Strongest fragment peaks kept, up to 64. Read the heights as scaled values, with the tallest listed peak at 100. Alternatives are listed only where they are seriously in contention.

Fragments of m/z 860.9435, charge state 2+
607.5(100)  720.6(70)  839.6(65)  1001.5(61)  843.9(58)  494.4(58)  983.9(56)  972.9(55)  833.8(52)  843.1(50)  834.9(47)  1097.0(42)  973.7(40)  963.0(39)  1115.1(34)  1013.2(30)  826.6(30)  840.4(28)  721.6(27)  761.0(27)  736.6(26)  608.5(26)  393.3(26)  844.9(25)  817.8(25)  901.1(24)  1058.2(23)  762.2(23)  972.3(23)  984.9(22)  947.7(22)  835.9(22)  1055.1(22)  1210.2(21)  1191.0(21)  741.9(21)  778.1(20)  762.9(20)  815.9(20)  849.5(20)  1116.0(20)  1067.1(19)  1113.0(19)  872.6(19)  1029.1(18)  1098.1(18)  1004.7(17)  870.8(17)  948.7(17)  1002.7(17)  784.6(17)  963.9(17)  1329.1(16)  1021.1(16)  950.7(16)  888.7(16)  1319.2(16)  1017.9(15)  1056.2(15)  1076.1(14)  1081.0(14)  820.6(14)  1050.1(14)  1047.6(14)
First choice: SISDQDLEIILTSMR
Probability: 99%
Molecular formula: C72H125N19O27S
Monoisotopic mass: 1719.8713 Da
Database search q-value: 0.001
From protein: Nitroreductase family protein (TS59_0391, A0AAE2JT71)
Peak assignments: 607.5 (y5); 720.6 (y6); 494.4 (y4); 833.8 (y7); 721.6 (y6 M+1); 608.5 (y5 M+1); 393.3 (y3); 817.8 (y14^2+); 888.7 (b8)

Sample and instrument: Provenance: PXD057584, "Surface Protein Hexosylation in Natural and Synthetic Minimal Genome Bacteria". Organisms in this study: Mycoplasmoides genitalium G37 and Mycoplasma mycoides subsp. capri str. GM12. The sample: strain: JCVI-Syn3A; material: membrane-enriched cell fraction; genotype: synthetic minimal genome; medium: SP4 medium with 3 mg/mL maltose; time: stationary phase; extract: trypsin/Lys-C digest, C18 cleanup. Digestion enzyme: trypsin. The spectra were recorded on LTQ Orbitrap Velos Pro. Fragment m/z values are accurate only to about 0.5.